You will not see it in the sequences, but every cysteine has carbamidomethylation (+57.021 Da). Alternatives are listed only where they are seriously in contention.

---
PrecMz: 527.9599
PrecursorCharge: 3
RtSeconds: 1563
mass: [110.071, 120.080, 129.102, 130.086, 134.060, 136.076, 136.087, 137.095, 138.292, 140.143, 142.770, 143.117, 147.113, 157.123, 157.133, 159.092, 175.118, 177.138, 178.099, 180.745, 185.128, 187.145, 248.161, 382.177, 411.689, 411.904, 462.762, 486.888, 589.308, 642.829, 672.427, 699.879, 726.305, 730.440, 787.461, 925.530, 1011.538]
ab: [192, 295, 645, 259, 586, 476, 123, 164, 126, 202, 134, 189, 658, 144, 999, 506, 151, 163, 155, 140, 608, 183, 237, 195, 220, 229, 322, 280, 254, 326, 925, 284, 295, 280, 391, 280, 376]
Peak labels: a2 157.133; y6 672.427; y1 147.113; y1-H2O 129.102; b2 185.128; immonium W 159.092; y7 787.461; y9 1011.538; y11(2+) 642.829; y8(2+) 462.762; y1-NH3 130.086; immonium H 110.071
Match: LAISWSHDPLTTLK [high]
Modifications: none; Molecular formula: C73H116N18O21; Mass error: +1.0 ppm; Bond coverage: 7 of 13; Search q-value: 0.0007; Residues whose order the peaks leave open: L1-A2, S4-W5, P9-L13

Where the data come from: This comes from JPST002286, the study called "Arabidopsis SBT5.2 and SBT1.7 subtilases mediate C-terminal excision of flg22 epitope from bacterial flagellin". Proteolytic enzyme: trypsin. The fragmentation method was HCD, and the measurements were made on Q Exactive.